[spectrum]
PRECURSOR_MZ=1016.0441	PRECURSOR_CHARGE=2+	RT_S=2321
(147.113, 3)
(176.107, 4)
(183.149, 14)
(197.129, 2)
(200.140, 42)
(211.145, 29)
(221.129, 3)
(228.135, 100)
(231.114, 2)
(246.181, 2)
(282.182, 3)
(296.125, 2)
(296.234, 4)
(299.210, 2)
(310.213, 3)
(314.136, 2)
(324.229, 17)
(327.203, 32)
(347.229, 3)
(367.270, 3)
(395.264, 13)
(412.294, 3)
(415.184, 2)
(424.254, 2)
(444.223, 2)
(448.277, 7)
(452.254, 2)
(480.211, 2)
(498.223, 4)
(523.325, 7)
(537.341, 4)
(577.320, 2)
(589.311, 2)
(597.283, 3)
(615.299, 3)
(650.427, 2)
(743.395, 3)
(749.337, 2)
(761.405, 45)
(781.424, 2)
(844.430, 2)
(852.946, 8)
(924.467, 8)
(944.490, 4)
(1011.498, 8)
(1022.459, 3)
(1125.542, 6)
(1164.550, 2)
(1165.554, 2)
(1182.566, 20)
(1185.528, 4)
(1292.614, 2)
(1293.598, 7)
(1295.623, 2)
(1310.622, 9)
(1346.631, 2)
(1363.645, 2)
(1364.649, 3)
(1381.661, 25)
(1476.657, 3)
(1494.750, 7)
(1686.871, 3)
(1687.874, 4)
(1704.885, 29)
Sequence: (+57.02)-VAVPLIAQGNSYPSETTVK (likely, 70%)
Neutral mass: 2030.074 Da
What each peak is: 147.113 (y1); 183.149 (int. PL-CO); 197.129 (int. VP); 200.140 (a2); 211.145 (int. PL); 228.135 (b2); 246.181 (y2); 296.125 (int. PSE-H2O); 299.210 (a3); 310.213 (int. VPL); 314.136 (int. PSE); 324.229 (int. PLI); 327.203 (b3); 347.229 (y3); 395.264 (int. PLIA); 415.184 (int. PSET); 424.254 (b4); 448.277 (y4); 523.325 (int. PLIAQ); 537.341 (b5); 577.320 (y5); 615.299 (int. PSETTV); 650.427 (b6); 743.395 (y7-H2O); 761.405 (y7); 844.430 (y16-NH3 2+); 852.946 (y16 2+); 924.467 (y8); 1011.498 (y9); 1125.542 (y10); 1164.550 (y11-H2O); 1165.554 (y11-H2O isotope); 1182.566 (y11); 1292.614 (y12-H2O); 1293.598 (y12-NH3); 1310.622 (y12); 1363.645 (y13-H2O); 1381.661 (y13); 1494.750 (y14); 1686.871 (y16-H2O); 1687.874 (y16-H2O isotope); 1704.885 (y16)

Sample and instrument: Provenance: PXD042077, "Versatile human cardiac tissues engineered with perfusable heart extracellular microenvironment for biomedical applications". Origin (species): Sus scrofa domesticus. Conditions of this sample: material: decellularized heart extracellular matrix hydrogel. The protease here was trypsin. Spectra from Q Exactive HF, fragmentation method HCD.